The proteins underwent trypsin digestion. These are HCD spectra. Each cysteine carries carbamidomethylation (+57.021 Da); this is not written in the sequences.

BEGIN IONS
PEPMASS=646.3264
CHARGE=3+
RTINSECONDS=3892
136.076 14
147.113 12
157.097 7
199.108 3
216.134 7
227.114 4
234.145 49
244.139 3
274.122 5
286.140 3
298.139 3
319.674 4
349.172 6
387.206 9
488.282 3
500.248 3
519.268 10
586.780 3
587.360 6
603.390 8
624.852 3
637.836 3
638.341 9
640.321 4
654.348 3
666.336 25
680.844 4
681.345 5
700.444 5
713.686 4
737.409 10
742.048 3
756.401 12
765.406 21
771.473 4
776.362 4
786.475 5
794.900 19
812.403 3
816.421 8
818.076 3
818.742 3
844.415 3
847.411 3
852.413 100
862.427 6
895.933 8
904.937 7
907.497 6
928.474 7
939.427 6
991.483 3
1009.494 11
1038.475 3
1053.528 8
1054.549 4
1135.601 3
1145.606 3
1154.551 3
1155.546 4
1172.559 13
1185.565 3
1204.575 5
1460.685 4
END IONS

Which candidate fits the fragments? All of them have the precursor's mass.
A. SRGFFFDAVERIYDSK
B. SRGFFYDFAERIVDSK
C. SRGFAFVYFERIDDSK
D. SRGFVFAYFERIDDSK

Best fit: C

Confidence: 0.99
Peak labels: Y immonium at 136.076; y1 at 147.113; y2-H2O at 216.134; b2-NH3 at 227.114; y2 at 234.145; b2 at 244.139; y3 at 349.172; int RIDD at 500.248; b5 at 519.268; y9²⁺ at 586.780; a6 at 638.341; p-H2O³⁺ at 640.321; b6 at 666.336; b11²⁺ at 680.844; b11²⁺ M+1 at 681.345; a7 at 737.409; b7 at 765.406; b13²⁺ at 794.900; y7-H2O at 844.415; y14²⁺ at 847.411; b14²⁺ at 852.413; y7 at 862.427; b15²⁺ at 895.933; b8 at 928.474; y8-H2O at 991.483; y8 at 1009.494; y9-H2O at 1154.551; y9-H2O M+1 at 1155.546; y9 at 1172.559; b10 at 1204.575